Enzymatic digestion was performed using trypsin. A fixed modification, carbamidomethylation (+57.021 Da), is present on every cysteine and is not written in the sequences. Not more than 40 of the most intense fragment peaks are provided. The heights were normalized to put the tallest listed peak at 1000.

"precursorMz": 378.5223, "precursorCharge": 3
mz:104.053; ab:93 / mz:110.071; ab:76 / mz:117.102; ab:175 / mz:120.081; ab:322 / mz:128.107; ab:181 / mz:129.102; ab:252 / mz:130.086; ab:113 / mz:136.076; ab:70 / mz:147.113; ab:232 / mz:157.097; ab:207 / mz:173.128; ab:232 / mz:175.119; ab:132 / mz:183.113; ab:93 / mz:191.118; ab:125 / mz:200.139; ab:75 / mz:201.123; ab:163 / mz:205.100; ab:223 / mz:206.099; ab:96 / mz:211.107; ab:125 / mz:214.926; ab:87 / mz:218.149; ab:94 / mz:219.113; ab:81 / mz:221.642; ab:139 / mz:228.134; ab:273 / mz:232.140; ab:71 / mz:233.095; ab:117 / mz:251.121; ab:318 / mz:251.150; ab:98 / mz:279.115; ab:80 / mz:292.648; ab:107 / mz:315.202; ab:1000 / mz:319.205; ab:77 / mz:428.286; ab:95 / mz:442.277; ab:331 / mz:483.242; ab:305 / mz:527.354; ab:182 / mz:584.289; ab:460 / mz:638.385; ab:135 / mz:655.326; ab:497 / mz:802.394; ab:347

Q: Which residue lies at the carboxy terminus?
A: Arginine, i.e. R.

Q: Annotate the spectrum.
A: M immonium 104.053, H immonium 110.071, F immonium 120.081, a2+ 173.128, y1+ 175.119, b2-H2O+ 183.113, b2+ 201.123, y4-NH3++ 205.100, y2+ 232.140, y6++ 292.648, y5+ 483.242, y6+ 584.289, y7+ 655.326, y8+ 802.394

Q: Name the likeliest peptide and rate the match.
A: VTMFATGGHGR [99%]

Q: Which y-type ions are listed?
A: y1, y2, y5, y6, y7 and y8.

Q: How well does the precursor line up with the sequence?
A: Against the calculated m/z of 378.5222, the error is +0.3 ppm.

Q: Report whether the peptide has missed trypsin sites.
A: Count: 0.